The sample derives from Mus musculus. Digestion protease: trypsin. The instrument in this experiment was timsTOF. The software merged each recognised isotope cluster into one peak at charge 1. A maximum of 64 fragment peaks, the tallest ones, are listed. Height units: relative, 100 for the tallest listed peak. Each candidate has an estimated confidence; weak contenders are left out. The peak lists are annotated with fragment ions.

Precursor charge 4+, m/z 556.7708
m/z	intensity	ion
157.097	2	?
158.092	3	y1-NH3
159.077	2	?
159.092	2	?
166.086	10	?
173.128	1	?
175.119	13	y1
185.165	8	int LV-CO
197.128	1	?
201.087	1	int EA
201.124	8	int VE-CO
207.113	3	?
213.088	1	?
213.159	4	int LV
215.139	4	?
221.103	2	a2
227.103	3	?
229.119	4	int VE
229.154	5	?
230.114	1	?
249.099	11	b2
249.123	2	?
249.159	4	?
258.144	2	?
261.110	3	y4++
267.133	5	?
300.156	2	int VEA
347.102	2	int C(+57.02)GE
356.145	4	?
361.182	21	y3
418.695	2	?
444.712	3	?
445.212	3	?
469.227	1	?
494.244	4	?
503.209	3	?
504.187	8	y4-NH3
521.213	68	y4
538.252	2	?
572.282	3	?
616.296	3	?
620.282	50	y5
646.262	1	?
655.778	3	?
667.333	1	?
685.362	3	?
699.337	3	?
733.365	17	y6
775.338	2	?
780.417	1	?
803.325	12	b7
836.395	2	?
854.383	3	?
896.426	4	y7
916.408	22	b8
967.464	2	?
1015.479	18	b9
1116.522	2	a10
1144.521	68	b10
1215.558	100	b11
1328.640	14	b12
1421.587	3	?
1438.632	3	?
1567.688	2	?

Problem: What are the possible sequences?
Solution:
  (-17.03)-QHLC(+57.02)GSHLVEALYLVC(+57.02)GER (almost certain, 99%)

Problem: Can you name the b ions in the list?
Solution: b2, b7, b8, b9, b10, b11 and b12.

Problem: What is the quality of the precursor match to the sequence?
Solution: That is an error of -1.1 ppm, since the calculated m/z is 556.7714.

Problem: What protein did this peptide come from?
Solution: Insulin-2 (Ins2, P01326), residues 28 to 46.